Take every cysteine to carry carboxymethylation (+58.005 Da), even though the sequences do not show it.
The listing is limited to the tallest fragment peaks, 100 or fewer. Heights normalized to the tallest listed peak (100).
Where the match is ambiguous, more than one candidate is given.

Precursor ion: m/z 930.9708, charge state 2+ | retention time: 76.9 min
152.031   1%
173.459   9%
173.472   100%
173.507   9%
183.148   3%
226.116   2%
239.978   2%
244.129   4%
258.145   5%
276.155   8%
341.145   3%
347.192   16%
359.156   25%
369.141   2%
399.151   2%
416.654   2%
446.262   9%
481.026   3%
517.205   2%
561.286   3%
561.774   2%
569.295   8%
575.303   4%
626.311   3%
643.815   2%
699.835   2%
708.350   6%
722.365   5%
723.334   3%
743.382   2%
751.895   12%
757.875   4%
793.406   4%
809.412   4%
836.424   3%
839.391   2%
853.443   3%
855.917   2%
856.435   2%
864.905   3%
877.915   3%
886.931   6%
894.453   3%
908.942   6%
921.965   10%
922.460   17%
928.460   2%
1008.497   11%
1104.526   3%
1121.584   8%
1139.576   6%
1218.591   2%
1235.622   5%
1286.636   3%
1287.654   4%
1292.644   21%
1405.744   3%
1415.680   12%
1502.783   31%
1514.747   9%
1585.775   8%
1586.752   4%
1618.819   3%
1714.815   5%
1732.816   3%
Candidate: KDDPIGNLNTAFEVAEK (confident)
Molecular formula: C81H129N21O29
Monoisotopic mass: 1859.9265 Da
Error: +0.3 ppm
Explained intensity: 63%
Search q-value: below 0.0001
Precursor neutral mass: 1859.927 Da
Peak labels:
mz,ion
226.116,b2-18
244.129,b2
258.145,y2-18
276.155,y2
341.145,b3-18
347.192,y3
359.156,b3
446.262,y4
561.286,y10^2
561.774,b11-17^2
569.295,b5
575.303,y5
626.311,b6
643.815,b12^2
699.835,b13-17^2
708.350,b13^2
722.365,y6
723.334,b7-17
743.382,y14-17^2
751.895,y14^2
757.875,b14^2
793.406,y7
809.412,y15^2
836.424,b8-17
853.443,b8
894.453,y8
921.965,precursor-18^2
922.460,precursor-17^2
1008.497,y9
1121.584,y10
1139.576,b11
1218.591,y11-17
1235.622,y11
1286.636,b12
1292.644,y12
1405.744,y13
1415.680,b13
1502.783,y14
1514.747,b14
1585.775,b15
1714.815,b16
1732.816,y16

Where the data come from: Taxon: Sus scrofa. Experimental condition: material: vocal fold; treatment: native (not decellularized). Digested with trypsin. Instrument of acquisition: Orbitrap Fusion.